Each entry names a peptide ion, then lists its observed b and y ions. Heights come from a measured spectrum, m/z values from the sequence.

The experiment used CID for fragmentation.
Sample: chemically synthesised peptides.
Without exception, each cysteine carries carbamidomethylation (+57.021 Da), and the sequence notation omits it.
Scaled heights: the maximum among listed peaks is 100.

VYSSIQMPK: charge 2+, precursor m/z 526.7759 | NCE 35
244.166 9 = y2
252.136 1 = y4++
263.139 26 = b2
350.171 5 = b3
352.194 2 = y6++
375.206 10 = y3
437.203 2 = b4
477.242 5 = y8++
503.265 13 = y4
550.287 4 = b5
616.349 7 = y5
678.346 5 = b6
703.381 12 = y6
790.413 100 = y7
809.386 7 = b7
906.439 2 = b8
953.476 5 = y8

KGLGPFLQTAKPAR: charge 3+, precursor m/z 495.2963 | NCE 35
175.119 2 = y1
178.618 1 = b4++
186.124 1 = b2
227.145 1 = b5++
236.156 1 = y4++
246.156 1 = y2
271.674 1 = y5++
299.208 1 = b3
322.198 3 = y6++
343.209 21 = y3
356.229 2 = b4
357.221 2 = b7++
386.227 2 = y7++
421.250 1 = b8++
442.769 2 = y8++
453.282 1 = b5
471.304 13 = y4
471.774 13 = b9++
507.293 1 = b10++
516.303 1 = y9++
542.341 10 = y5
564.830 17 = y10++
571.340 2 = b11++
593.341 30 = y11++
600.350 7 = b6
619.866 1 = b12++
643.389 15 = y6
649.883 21 = y12++
655.385 1 = b13++
678.393 100 = y13++
713.434 6 = b7
771.447 5 = y7
841.493 2 = b8
884.531 1 = y8
942.541 1 = b9
1013.578 3 = b10
1031.600 1 = y9
1128.652 1 = y10
1185.674 1 = y11

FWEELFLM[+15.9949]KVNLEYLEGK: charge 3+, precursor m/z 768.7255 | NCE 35
333.177 2 = y3
334.155 13 = b2
426.229 1 = y7++
446.261 3 = y4
463.198 4 = b3
483.251 2 = y8++
532.785 1 = y9++
592.240 5 = b4
596.832 8 = y10++
609.324 10 = y5
620.807 9 = b9++
670.341 23 = b10++
670.350 23 = y11++
705.324 12 = b5
726.892 22 = y12++
727.363 22 = b11++
738.367 16 = y6
783.905 8 = b12++
800.426 31 = y13++
848.426 6 = b13++
851.451 11 = y7
852.393 13 = b6
856.968 19 = y14++
921.490 26 = y15++
965.477 40 = b7
965.494 40 = y8
986.011 100 = y16++
986.500 100 = b15++
1051.021 5 = b16++
1064.562 4 = y9
1079.050 4 = y17++
1079.532 7 = b17++
1112.512 5 = b8
1192.657 1 = y10
1240.607 3 = b9
1339.676 3 = b10
1339.693 3 = y11
1452.777 1 = y12
1453.718 1 = b11
1566.802 1 = b12
1695.845 1 = b13

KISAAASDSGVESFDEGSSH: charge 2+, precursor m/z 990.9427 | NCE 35
329.218 3 = b3
330.141 4 = y3
387.162 18 = y4
400.255 5 = b4
471.293 13 = b5
494.259 1 = b11++
516.205 39 = y5
542.330 22 = b6
547.225 1 = y10++
602.296 2 = b13++
619.252 1 = y12++
629.362 13 = b7
631.232 30 = y6
720.281 1 = y14++
733.344 1 = b15++
744.389 75 = b8
755.800 2 = y15++
778.300 25 = y7
791.319 2 = y16++
826.376 2 = b17++
826.837 2 = y17++
831.421 17 = b9
865.332 78 = y8
869.892 1 = b18++
870.353 8 = y18++
888.442 8 = b10
913.408 2 = b19++
926.895 6 = y19++
987.511 1 = b11
994.375 12 = y9
1093.443 15 = y10
1116.553 47 = b12
1150.465 41 = y11
1203.585 14 = b13
1237.497 100 = y12
1350.654 20 = b14
1352.524 38 = y13
1439.556 57 = y14
1465.681 51 = b15
1510.593 38 = y15
1581.630 19 = y16
1594.723 19 = b16
1651.745 5 = b17
1652.667 14 = y17
1738.777 10 = b18
1739.699 32 = y18
1825.809 19 = b19
1852.783 2 = y19

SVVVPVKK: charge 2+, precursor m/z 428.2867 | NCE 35
147.113 2 = y1
187.108 27 = b2
236.168 1 = y4++
275.208 1 = y2
285.702 1 = y5++
286.176 20 = b3
335.237 21 = y6++
355.234 1 = b7++
374.276 1 = y3
385.245 12 = b4
471.329 41 = y4
482.297 1 = b5
570.397 31 = y5
581.366 1 = b6
669.466 100 = y6
709.461 1 = b7
768.534 1 = y7

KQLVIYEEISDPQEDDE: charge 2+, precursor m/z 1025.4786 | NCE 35
370.245 1 = b3
378.114 1 = y3
469.313 11 = b4
502.277 1 = b8++
507.157 3 = y4
582.397 21 = b5
602.335 1 = b10++
635.216 1 = y5
708.374 1 = b12++
732.268 98 = y6
745.461 17 = b6
772.404 1 = b13++
836.925 6 = b14++
847.295 29 = y7
874.503 19 = b7
894.439 10 = b15++
934.327 41 = y8
951.952 10 = b16++
1003.546 32 = b8
1047.411 11 = y9
1116.630 64 = b9
1176.454 14 = y10
1203.662 30 = b10
1305.496 11 = y11
1318.689 100 = b11
1415.742 2 = b12
1468.560 24 = y12
1543.800 6 = b13
1581.644 11 = y13
1672.843 1 = b14
1680.712 2 = y14
1787.870 1 = b15
1793.796 2 = y15
1921.855 1 = y16

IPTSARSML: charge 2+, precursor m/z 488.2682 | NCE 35
211.144 5 = b2
253.641 1 = y4++
263.142 1 = y2
289.160 1 = y5++
312.192 4 = b3
332.676 1 = y6++
350.174 1 = y3
357.201 84 = b7++
383.200 4 = y7++
399.224 2 = b4
422.721 16 = b8++
431.726 100 = y8++
470.261 90 = b5
506.276 1 = y4
577.313 3 = y5
626.362 1 = b6
664.345 8 = y6
713.394 1 = b7
765.392 19 = y7
844.435 3 = b8
862.445 8 = y8

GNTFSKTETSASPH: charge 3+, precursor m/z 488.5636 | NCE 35
156.077 4 = y1
172.072 4 = b2
249.619 7 = y5++
253.130 3 = y2
273.119 4 = b3
300.143 5 = y6++
340.162 2 = y3
364.664 8 = y7++
411.199 100 = y4
415.188 5 = y8++
420.188 20 = b4
433.206 4 = b8++
479.235 49 = y9++
498.231 10 = y5
522.751 20 = y10++
527.246 16 = b10++
562.765 17 = b11++
596.286 32 = y11++
599.278 13 = y6
606.281 5 = b12++
635.315 2 = b6
646.810 17 = y12++
865.405 5 = b8
1044.496 2 = y10